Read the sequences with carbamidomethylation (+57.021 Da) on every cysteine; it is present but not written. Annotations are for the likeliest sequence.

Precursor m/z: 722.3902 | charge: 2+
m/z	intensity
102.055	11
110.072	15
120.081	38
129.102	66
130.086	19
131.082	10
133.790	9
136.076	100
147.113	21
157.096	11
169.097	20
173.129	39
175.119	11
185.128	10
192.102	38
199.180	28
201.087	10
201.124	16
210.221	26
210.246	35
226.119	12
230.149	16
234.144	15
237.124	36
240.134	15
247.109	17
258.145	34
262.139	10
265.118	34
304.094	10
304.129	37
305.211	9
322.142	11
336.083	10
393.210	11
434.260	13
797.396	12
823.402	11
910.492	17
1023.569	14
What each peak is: 102.055 (Imm-E) | 129.102 (y(1)-H2O) | 130.086 (y(1)-NH3) | 136.076 (Imm-Y) | 147.113 (y(1)) | 234.144 (y(2)) | 237.124 (a(2)) | 240.134 (int. TGV-H2O) | 247.109 (b(2)-H2O) | 258.145 (int. TGV) | 265.118 (b(2)) | 304.129 (b(3)-H2O) | 322.142 (b(3)) | 434.260 (y(4)) | 797.396 (y(7)) | 910.492 (y(8)) | 1023.569 (y(9))
Possible identities:
1. YTGVLLAEYSLSK (confidence 99%)
Mods: none
Elemental formula: C67H106N14O21
Theoretical neutral mass: 1442.7657 Da
Error: +0.1 ppm
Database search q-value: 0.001
From protein: Porin (H16_A0083, Q0KFI6)
Location: 315-327
Organism: Cupriavidus necator
Measured neutral mass: 1442.766 Da
Residues the ladder does not order: Y1-T2, A7-Y9, S10-L11

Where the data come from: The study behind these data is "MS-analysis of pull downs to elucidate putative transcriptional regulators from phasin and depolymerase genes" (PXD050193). The biological material was derived from Cupriavidus necator H16. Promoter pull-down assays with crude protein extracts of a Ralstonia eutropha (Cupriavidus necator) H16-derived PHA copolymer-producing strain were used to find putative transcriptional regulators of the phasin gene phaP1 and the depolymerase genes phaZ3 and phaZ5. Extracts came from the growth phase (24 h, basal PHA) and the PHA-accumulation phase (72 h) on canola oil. Enzyme used for proteolysis: trypsin. Note that the instrument was Q Exactive HF. Charge deconvolution was applied to those fragments whose charge was readable.